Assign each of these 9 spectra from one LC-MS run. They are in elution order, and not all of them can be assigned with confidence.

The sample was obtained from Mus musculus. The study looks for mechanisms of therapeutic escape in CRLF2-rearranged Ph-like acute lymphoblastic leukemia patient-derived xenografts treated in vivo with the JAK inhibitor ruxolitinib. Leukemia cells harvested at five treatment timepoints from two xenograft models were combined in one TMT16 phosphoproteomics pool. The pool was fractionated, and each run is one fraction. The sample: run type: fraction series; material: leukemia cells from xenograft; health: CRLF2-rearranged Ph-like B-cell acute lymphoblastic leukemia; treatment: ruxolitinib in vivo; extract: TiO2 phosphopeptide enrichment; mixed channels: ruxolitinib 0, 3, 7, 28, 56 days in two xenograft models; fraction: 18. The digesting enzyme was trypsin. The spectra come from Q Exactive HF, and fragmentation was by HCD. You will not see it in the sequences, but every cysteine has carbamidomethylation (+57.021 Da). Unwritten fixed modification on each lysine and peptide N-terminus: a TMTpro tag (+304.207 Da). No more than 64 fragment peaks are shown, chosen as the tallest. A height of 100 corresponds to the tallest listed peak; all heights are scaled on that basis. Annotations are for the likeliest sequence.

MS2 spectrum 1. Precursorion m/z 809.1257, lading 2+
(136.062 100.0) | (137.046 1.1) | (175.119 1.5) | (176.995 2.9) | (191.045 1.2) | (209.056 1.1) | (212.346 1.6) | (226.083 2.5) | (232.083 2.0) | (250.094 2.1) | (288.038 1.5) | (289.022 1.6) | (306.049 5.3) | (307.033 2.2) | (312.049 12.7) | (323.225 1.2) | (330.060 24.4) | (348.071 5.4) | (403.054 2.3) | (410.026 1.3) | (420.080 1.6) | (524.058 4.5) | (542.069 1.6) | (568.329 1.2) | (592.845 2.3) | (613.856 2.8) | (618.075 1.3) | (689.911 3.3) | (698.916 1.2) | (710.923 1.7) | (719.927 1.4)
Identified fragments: none
Interpretation: no confident match
Observed mass: 1616.237 Da

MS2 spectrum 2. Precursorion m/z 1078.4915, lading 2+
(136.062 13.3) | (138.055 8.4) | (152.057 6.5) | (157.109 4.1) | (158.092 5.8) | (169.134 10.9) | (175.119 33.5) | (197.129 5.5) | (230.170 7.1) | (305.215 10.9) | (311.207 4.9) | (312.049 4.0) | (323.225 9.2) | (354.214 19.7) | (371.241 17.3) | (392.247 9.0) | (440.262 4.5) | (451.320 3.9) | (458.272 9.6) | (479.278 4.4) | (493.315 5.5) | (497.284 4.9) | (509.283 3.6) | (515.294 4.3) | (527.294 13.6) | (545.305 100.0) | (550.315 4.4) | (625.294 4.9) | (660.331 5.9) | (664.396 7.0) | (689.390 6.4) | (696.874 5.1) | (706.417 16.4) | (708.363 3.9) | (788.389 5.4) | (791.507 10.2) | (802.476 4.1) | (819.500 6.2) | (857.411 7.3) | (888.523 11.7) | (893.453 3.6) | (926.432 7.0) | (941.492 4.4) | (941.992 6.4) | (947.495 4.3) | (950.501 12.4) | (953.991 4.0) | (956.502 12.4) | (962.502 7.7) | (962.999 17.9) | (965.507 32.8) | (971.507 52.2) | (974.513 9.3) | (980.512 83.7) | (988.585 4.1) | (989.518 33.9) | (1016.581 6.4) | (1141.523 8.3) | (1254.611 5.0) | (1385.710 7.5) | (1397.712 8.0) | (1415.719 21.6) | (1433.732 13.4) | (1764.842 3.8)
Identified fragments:
ion	m/z
y1	175.12
y3	371.24
y4	458.27
y5	545.31
y6	660.33
y7	788.39
b1	392.25
b2	479.28
b3	550.32
b4	706.42
b5	819.50
y1-H2O	157.11
y1-NH3	158.09
y3-NH3	354.21
y4-H2O	440.26
y5-H2O	527.29
y8-H3PO4	857.41
b4-NH3	689.39
b5-NH3	802.48
b6-H3PO4	888.52
b7-H3PO4	1016.58
a5	791.51
intact tag	305.22
Interpretation: SSARLS(+79.97)QSS(+79.97)QDSSPVR - moderate or SSARLSQS(+79.97)S(+79.97)QDSSPVR - very weak or SSARLS(+79.97)QS(+79.97)SQDSSPVR - very weak
Observed mass: 2154.968 Da

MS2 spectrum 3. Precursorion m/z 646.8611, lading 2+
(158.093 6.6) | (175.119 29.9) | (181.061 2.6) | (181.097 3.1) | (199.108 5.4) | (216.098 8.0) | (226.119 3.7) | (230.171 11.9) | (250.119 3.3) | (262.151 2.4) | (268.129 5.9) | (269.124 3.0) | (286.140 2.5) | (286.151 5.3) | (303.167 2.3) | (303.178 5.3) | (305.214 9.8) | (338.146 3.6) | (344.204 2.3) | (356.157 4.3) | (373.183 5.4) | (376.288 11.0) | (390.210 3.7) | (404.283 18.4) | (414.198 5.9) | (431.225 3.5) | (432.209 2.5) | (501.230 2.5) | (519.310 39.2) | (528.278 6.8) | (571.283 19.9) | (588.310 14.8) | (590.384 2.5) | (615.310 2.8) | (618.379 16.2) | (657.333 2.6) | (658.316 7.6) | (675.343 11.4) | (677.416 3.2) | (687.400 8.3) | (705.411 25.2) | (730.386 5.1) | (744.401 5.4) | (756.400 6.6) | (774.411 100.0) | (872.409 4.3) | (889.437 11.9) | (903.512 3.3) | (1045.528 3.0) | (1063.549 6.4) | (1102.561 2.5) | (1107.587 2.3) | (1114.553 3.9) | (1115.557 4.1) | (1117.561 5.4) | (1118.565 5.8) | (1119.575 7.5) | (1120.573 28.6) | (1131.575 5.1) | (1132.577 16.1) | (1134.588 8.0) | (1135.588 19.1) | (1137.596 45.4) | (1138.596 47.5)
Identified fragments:
ion	m/z
y1	175.12
y2	303.18
y3	390.21
y5	588.31
y6	675.34
y7	774.41
y8	889.44
b1	404.28
b2	519.31
b3	618.38
b4	705.41
b6	903.51
y1-NH3	158.09
y2-NH3	286.15
y3-NH3	373.18
y5-NH3	571.28
y6-H2O	657.33
y6-NH3	658.32
y7-H2O	756.40
y8-NH3	872.41
b4-H2O	687.40
a1	376.29
a3	590.38
a4	677.42
int. PT-H2O	181.10
int. PT	199.11
int. SQ	216.10
int. SPT-H2O	268.13
int. SPT	286.14
int. PTSQ	414.20
intact tag	305.21
Interpretation: VDVSPTSQR - strong
Formula: C48[13C]7H94N14[15N]2O19
Calculated mass: 1291.7057 Da
Mass error: +1.5 ppm
Observed mass: 1291.708 Da

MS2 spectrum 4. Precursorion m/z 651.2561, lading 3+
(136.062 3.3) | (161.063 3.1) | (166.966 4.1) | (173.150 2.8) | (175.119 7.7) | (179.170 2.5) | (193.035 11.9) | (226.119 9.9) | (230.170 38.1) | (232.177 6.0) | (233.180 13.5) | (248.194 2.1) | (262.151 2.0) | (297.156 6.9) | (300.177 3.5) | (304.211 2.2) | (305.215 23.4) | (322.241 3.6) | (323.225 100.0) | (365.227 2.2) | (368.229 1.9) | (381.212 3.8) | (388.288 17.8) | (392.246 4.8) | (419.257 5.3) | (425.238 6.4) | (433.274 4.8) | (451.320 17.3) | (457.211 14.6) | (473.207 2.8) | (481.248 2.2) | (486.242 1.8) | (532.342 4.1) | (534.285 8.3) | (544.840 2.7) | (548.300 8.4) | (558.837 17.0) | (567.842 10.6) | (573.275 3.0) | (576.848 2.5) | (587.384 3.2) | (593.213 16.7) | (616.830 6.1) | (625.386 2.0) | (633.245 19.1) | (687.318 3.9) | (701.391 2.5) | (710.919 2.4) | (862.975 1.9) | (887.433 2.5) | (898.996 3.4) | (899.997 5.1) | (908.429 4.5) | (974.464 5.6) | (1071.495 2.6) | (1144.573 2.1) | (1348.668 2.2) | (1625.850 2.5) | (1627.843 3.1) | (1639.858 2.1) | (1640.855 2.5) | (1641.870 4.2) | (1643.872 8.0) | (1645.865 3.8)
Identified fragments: none
Interpretation: unassigned
Observed mass: 1950.746 Da

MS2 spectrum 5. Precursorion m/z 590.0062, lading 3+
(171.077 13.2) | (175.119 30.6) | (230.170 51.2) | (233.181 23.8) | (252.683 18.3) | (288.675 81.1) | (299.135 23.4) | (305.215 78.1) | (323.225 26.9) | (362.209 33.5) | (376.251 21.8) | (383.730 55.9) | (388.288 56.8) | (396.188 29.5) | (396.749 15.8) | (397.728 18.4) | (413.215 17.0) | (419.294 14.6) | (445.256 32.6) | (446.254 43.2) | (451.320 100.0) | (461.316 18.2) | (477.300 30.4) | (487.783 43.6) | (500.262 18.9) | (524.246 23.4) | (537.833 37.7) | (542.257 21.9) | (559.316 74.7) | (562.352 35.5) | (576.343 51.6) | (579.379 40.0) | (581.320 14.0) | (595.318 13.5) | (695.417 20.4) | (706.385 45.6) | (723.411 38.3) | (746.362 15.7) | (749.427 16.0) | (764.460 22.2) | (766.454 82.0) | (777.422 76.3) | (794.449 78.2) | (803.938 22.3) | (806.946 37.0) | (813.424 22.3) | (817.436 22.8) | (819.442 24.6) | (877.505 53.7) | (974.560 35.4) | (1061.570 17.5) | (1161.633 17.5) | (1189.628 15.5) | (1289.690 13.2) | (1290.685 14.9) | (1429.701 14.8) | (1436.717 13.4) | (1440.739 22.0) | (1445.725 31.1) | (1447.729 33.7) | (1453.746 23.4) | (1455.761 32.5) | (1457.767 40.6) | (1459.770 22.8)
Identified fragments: none
Interpretation: unassigned
Observed mass: 1766.997 Da

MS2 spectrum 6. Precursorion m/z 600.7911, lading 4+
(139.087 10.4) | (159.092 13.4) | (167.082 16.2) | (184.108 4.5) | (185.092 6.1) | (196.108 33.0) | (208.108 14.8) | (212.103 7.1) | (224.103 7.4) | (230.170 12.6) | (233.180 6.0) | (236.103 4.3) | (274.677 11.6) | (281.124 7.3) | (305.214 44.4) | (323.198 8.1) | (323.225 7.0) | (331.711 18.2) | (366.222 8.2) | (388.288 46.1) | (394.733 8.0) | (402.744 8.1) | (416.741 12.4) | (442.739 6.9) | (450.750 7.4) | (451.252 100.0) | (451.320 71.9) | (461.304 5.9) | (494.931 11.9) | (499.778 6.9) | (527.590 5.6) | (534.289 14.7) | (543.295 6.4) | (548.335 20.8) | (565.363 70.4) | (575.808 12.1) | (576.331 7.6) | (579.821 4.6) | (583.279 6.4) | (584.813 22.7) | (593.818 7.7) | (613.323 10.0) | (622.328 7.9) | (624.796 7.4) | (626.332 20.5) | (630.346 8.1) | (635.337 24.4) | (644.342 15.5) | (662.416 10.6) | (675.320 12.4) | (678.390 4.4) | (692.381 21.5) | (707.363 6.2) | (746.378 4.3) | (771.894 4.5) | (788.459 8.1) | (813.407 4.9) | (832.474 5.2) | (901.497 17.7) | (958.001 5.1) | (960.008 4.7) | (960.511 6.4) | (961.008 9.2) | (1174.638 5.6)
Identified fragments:
ion	m/z
y1	451.32
y2	565.36
y3	662.42
y3++	331.71
b2++	274.68
b4	832.47
b4++	416.74
y2-NH3	548.34
y3-NH3++	323.20
y4-H3PO4++	366.22
b3-NH3	678.39
b5-H3PO4	901.50
b5-H3PO4++	451.25
b6-H3PO4++	499.78
b7-H3PO4++	543.30
b7-H2O++	583.28
b8-H3PO4++	593.82
b9-H3PO4++	644.34
int. PS-H2O	167.08
int. PN-CO	184.11
int. PS	185.09
int. PN	212.10
immonium W	159.09
intact tag	305.21
Interpretation: SRFHS(+79.97)PSTTWS(+79.97)PNK - very strong
Formula: C88[13C]14H158N24[15N]4O34P2
Calculated mass: 2399.1322 Da
Mass error: +1.3 ppm
Observed mass: 2399.135 Da

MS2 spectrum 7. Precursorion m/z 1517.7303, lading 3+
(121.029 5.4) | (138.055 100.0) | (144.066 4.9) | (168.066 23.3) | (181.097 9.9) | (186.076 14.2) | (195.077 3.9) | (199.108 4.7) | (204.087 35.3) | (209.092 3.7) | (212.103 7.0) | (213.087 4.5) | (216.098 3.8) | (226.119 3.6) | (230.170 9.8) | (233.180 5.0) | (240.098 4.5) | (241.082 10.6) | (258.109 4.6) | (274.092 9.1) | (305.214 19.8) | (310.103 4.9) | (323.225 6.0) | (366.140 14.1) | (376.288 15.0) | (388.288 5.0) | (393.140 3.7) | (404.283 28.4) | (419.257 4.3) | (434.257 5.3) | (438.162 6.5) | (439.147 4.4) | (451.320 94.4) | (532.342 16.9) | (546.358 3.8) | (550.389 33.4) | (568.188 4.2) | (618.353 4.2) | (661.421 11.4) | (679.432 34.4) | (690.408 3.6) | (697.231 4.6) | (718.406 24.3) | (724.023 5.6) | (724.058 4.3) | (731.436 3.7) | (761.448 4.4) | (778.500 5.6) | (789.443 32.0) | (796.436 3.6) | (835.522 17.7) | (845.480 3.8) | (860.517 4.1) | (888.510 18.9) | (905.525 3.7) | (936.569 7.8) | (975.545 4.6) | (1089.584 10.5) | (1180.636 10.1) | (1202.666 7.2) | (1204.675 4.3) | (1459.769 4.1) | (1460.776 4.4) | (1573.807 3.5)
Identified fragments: none
Interpretation: no peptide assigned
Observed mass: 4550.169 Da

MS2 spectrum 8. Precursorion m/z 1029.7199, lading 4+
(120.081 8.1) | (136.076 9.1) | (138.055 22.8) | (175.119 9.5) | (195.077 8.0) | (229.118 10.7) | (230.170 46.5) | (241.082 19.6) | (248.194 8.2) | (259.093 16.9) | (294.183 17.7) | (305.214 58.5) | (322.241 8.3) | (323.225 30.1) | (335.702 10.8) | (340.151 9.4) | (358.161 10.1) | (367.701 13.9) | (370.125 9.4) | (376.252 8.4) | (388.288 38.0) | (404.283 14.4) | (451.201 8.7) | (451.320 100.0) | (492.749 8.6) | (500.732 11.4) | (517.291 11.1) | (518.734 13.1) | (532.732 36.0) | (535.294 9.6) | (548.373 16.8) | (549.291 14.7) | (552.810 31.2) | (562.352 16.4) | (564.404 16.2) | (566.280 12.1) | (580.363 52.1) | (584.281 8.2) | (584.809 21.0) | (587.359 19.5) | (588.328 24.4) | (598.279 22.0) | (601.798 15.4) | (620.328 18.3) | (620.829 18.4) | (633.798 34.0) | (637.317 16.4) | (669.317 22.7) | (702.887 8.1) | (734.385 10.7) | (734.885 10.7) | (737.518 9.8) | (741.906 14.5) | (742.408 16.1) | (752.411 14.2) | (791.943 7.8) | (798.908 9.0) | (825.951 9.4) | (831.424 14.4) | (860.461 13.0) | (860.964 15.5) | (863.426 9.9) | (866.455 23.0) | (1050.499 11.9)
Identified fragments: none
Interpretation: unassigned
Observed mass: 4114.850 Da

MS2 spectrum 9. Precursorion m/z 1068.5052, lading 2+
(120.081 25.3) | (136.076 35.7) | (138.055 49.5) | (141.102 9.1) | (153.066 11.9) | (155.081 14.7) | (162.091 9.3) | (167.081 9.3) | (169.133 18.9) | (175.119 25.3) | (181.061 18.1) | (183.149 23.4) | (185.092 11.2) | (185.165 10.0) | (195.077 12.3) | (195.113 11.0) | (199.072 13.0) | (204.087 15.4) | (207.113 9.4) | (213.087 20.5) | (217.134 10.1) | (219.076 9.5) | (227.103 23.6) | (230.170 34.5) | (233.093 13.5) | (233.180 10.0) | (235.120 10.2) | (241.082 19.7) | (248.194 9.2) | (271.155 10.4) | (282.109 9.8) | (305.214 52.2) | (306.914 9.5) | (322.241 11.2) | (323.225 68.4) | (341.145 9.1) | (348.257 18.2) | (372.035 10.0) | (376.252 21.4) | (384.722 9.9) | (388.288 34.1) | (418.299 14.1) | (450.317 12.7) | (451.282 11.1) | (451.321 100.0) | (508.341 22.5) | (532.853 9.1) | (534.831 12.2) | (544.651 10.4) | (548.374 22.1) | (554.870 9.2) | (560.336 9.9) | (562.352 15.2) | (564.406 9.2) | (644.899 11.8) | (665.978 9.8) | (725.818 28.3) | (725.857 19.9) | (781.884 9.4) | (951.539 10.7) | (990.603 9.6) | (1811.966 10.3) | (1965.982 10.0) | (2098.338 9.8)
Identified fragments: none
Interpretation: unknown
Observed mass: 2134.996 Da